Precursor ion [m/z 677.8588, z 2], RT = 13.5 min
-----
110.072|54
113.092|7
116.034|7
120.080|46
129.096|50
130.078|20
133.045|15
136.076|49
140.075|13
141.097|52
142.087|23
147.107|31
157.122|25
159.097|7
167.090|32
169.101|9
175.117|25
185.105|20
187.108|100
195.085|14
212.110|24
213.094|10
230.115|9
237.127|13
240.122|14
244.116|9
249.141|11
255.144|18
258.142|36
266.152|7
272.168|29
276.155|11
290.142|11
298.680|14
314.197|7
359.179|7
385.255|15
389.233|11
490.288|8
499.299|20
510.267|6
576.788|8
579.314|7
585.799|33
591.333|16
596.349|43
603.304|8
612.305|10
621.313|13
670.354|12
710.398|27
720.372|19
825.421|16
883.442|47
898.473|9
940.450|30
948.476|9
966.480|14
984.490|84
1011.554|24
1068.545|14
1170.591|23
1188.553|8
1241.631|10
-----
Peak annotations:
ion	m/z
y_8+	984.490
immonium Y	136.076
y_7+	883.442
y_2-H2O+	258.142
y_9++	585.799
y_9+	1170.591
y_6+	720.372
y_5+	591.333
b_8+	966.480
y_10++	621.313
y_2+	276.155
y_10+	1241.631
b_8-H2O+	948.476
y_9-H2O++	576.788
y_4+	490.288
Call: LAK(cm)TYETTLEK - 0.75
Neutral mass: 1353.703 Da

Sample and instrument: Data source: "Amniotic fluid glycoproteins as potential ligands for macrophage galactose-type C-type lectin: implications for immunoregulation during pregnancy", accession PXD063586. Sampled organism(s): Homo sapiens. The sample: material: amniotic fluid. The proteins underwent trypsin digestion. MS/MS acquired on Orbitrap Exploris 480.